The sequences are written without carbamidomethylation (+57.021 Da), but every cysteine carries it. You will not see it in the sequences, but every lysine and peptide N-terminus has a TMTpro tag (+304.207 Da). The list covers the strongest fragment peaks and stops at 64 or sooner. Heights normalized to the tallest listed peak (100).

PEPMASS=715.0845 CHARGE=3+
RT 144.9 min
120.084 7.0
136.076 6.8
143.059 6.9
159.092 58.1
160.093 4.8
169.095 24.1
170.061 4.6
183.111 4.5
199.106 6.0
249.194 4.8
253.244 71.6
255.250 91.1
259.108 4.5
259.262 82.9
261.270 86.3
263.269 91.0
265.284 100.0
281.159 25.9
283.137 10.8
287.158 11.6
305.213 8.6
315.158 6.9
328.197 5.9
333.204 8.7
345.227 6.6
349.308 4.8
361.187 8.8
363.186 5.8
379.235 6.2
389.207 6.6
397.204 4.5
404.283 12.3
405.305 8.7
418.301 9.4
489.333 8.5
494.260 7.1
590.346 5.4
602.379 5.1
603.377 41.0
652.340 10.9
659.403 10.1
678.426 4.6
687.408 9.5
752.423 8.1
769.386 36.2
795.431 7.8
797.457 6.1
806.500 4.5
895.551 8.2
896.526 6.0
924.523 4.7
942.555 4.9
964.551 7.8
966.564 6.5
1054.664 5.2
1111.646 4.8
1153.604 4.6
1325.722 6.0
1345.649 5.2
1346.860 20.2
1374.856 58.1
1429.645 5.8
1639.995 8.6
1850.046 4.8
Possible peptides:
#1 LANLPEKPPAIDWA [leaning, 65%]
Measured neutral mass: 2142.232 Da
What each peak is: y7 769.386; b1 418.301; b2 489.333; b3 603.377; b6 942.555; b7 1374.856; b10 1639.995; a7 1346.860; W immonium 159.092; tag ion 305.213

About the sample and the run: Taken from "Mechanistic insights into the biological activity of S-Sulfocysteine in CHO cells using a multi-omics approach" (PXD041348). In terms of species, the sample is from Cricetulus griseus. The sample was digested using trypsin. Note that the instrument was timsTOF Pro.